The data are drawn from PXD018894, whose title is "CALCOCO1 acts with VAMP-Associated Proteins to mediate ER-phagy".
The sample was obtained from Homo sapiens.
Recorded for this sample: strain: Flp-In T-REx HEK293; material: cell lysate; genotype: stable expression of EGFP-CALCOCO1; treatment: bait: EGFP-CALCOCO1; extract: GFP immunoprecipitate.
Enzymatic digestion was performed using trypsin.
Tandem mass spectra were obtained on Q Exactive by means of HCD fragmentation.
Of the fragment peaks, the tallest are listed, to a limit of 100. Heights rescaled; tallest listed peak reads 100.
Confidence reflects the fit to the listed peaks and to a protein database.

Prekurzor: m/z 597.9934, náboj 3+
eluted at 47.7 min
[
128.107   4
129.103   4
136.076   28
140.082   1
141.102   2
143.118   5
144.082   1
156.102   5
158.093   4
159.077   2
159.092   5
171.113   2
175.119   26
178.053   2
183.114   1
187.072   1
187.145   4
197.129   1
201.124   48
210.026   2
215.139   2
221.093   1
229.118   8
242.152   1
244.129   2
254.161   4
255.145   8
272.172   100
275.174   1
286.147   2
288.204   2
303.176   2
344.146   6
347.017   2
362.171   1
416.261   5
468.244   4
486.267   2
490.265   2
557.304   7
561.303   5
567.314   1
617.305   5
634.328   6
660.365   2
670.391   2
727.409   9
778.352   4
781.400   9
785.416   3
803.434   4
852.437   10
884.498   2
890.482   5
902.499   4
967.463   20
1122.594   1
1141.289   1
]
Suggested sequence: EIKDVFAVYGIAVDPR
Chance of being right: 0.99
Modified residues: none; Formula: C83H130N20O24; Share of listed intensity explained: 57%; Bonds covered: 8 of 15; Measured neutral mass: 1790.958 Da
Ion assignments:
136.08: immonium Y
143.12: int AV-CO
158.09: y1-NH3
171.11: int AV
175.12: y1
215.14: a2
221.09: int YG
242.15: int GIA
244.13: int KD
254.16: y2-H2O
255.15: y2-NH3
272.17: y2
362.17: int DVF
468.24: b4-H2O
486.27: y4
490.27: int KDVF
557.30: y5
567.31: b5-H2O
670.39: y6
727.41: y7
785.42: b7-H2O
803.43: b7
884.50: b8-H2O
890.48: y8
902.50: b8
1122.59: b10